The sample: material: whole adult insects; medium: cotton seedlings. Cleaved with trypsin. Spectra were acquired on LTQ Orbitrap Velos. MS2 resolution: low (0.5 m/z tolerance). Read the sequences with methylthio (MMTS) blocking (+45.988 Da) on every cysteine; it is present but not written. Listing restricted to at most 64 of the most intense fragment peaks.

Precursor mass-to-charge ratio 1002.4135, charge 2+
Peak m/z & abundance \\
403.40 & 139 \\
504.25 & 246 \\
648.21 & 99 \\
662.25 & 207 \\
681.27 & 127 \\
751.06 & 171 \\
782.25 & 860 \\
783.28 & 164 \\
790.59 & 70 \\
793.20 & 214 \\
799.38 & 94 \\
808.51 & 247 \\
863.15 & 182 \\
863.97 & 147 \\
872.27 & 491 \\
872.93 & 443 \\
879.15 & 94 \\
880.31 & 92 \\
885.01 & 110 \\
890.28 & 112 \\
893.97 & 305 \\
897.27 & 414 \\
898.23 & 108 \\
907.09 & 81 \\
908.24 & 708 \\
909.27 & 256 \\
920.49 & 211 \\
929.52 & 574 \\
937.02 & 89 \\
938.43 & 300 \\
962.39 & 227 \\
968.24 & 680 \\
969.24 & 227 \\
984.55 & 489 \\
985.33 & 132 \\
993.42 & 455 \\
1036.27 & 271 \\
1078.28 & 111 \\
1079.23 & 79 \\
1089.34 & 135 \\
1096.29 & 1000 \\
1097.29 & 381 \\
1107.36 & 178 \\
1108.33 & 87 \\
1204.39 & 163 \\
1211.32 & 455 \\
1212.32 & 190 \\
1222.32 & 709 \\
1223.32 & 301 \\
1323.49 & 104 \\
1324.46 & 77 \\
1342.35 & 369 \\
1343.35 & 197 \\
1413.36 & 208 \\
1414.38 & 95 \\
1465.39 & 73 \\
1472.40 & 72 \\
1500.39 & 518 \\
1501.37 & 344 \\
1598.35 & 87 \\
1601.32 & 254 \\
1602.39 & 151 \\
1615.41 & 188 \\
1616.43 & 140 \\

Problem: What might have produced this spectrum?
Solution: MEKDSAMDKADTCEGQAK
Match confidence: 99%

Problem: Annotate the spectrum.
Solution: 662.25 is b6 or b12^2+ | 782.25 is y7 | 783.28 is y7 iso1 | 793.20 is b7 | 863.15 is y16-H2O^2+ | 872.27 is y16^2+ | 879.15 is y8-H2O | 890.28 is b8-H2O | 893.97 is b16^2+ | 897.27 is y8 | 898.23 is y8 iso1 | 908.24 is b8 | 909.27 is b8 iso1 | 937.02 is y17^2+ | 968.24 is y9 | 969.24 is y9 iso1 | 993.42 is precursor-H2O^2+ | 1036.27 is b9 | 1078.28 is y10-H2O | 1089.34 is b10-H2O | 1096.29 is y10 | 1097.29 is y10 iso1 | 1107.36 is b10 | 1108.33 is b10 iso1 | 1204.39 is b11-H2O | 1211.32 is y11 | 1212.32 is y11 iso1 | 1222.32 is b11 | 1223.32 is b11 iso1 | 1323.49 is b12 | 1342.35 is y12 | 1343.35 is y12 iso1 | 1413.36 is y13 | 1414.38 is y13 iso1 | 1472.40 is b13 | 1500.39 is y14 | 1501.37 is y14 iso1 | 1601.32 is b14 | 1602.39 is b14 iso1 | 1615.41 is y15 | 1616.43 is y15 iso1

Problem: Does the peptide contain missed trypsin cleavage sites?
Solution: 2, located after K3 and K9.

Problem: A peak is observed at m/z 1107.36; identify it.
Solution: What appears at m/z 1107.36 is b10, namely the first 10 residues (MEKDSAMDKA), charge 1+.

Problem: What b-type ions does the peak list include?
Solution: b7, b8, b9, b10, b11, b12, b13, b14 and b16.